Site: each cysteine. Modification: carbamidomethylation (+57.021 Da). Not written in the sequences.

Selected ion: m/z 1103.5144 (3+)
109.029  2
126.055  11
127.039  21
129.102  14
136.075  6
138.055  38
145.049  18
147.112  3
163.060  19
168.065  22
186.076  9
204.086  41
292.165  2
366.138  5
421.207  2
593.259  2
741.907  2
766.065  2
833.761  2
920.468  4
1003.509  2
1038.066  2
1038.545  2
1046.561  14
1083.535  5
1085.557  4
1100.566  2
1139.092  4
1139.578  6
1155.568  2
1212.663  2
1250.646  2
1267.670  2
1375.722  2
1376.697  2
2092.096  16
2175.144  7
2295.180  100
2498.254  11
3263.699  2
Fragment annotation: [(147.112, "y1 +K"), (292.165, "b2 +YK"), (421.207, "b3 +E"), (593.259, "b5 +GD"), (920.468, "b8 +LTL"), (1083.535, "b9 +Y"), (129.102, "y1-H2O"), (741.907, "y13-NH3++"), (138.055, "ox HexNAc fragment"), (168.065, "ox HexNAc-2H2O"), (186.076, "ox HexNAc-H2O"), (204.086, "ox HexNAc"), (366.138, "ox HexHexNAc"), (1046.561, "Y0++"), (2092.096, "Y0"), (2295.180, "Y1"), (2498.254, "Y2"), (136.075, "imm(Y)")]
Rank 1: YKEGDLTLYAINLHN(+1216.42)VTK (0.90)
Modifications: an N-glycan of composition HexNAc2Hex5 on N15; Calculated mass: 3307.5229 Da; Mass error: -0.5 ppm; Bonds covered: 6 of 17; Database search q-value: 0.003; Precursor neutral mass: 3307.521 Da; Residues the ladder does not order: Y1-K2, G4-D5, L6-L8, A10-T17

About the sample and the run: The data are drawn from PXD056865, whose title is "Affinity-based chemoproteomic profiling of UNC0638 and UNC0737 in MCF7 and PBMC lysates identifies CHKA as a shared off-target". The sample was obtained from Homo sapiens. Experimental condition: strain: peripheral blood mononuclear cells; material: whole cell lysate; extract: affinity pull-down on immobilised UNC0965 (biotinylated UNC0638). Digestion protease: trypsin. Analysis was carried out on Q Exactive. Fragments with a clear isotope pattern were recalculated as singly charged ions.